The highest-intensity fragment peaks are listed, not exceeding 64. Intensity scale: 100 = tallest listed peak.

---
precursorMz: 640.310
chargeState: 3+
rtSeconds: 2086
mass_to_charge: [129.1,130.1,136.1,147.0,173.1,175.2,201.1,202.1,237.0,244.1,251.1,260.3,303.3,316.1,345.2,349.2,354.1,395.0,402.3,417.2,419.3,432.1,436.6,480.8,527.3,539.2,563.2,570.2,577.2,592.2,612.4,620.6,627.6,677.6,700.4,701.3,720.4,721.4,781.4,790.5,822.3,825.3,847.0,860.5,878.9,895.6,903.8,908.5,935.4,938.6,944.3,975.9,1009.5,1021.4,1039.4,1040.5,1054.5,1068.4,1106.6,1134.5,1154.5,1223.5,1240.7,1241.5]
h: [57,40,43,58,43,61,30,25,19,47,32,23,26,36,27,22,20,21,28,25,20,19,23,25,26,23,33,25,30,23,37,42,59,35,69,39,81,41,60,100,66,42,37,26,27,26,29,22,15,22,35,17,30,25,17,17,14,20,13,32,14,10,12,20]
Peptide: LSDYSISNTTHPADLER
Est. probability: 0.99
Modifications: none | Intensity explained: 27% | Backbone bonds with an ion: 12 of 16 | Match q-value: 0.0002 | Source protein: Uncharacterized protein LOC108711265 isoform X1 (LOC108711265, A0A1L8GZR0) | Stretches of unproven order: Y4-S5, P12-D14, L15-E16
Peak assignments:
136.1  imm. Y
173.1  a2
175.2  y1
201.1  b2
316.1  b3
417.2  y3
419.3  y7²⁺
577.2  y10²⁺
620.6  y11²⁺
677.6  y12²⁺
700.4  y6
701.3  y6+i
903.8  y16²⁺
938.6  y8
1039.4  y9
1240.7  y11

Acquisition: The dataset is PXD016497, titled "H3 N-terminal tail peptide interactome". Origin (species): Xenopus laevis. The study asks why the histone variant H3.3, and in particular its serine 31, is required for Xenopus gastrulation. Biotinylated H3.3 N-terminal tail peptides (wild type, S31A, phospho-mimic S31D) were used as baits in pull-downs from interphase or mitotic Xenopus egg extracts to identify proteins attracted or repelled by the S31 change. Conditions of this sample: material: egg extract; extract: biotinylated H3.3 N-terminal tail peptide pull-down, streptavidin beads. The peptides result from digestion with trypsin. How were the spectra acquired? On Orbitrap Fusion, using HCD. MS2 resolution: low (0.5 m/z tolerance).